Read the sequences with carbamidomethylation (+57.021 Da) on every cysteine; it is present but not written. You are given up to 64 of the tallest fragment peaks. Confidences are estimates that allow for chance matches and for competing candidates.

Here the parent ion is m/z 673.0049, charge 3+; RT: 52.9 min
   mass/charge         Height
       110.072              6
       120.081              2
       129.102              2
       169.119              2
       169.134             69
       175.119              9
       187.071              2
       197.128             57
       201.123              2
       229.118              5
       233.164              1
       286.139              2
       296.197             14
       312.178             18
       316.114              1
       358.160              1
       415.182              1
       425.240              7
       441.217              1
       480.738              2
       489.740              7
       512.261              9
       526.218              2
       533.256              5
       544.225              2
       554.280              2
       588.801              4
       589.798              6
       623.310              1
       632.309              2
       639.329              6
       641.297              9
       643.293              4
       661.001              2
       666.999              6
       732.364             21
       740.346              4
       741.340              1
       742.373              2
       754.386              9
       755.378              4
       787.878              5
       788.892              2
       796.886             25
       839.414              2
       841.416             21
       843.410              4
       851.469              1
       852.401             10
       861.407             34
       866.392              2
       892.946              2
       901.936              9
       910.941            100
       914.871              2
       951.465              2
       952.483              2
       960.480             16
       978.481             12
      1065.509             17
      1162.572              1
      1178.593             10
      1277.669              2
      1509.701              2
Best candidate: PVVEEGEVLSHSLEAEHR, 99%
Mods: none
Molecular formula: C86H137N25O31
Precursor mass error: +0.8 ppm
Matched intensity: 93%
Bonds covered: 16 of 17
Protein match: Vasculin-like protein 1 (GPBP1L1, Q9HC44)
Residues: 373-390
Precursor neutral mass: 2015.993 Da
Fragment matches:
- 175.119: y1+
- 312.178: y2+
- 441.217: y3+
- 512.261: y4+
- 641.297: y5+
- 754.386: y6+
- 841.416: y7+
- 978.481: y8+
- 489.740: y8++
- 1065.509: y9+
- 533.256: y9++
- 1178.593: y10+
- 589.798: y10++
- 1277.669: y11+
- 639.329: y11++
- 732.364: y13++
- 796.886: y14++
- 861.407: y15++
- 910.941: y16++
- 960.480: y17++
- 197.128: b2+
- 296.197: b3+
- 425.240: b4+
- 554.280: b5+
- 740.346: b7+
- 839.414: b8+
- 588.801: b11++
- 632.309: b12++
- 788.892: b15++
- 480.738: y8-H2O++
- 787.878: y14-H2O++
- 852.401: y15-H2O++
- 901.936: y16-H2O++
- 951.465: y17-H2O++
- 623.310: b12-H2O++
- 169.134: a2+
- 666.999: p-H2O+++
- 187.071: internal EG
- 201.123: internal LS
- 229.118: internal VE
- 286.139: internal GEV
- 316.114: internal EEG
- 358.160: internal VEE
- 415.182: internal VEEG
- 110.072: immonium H

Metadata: The specimen is from Homo sapiens. Peptide fragmentation: HCD.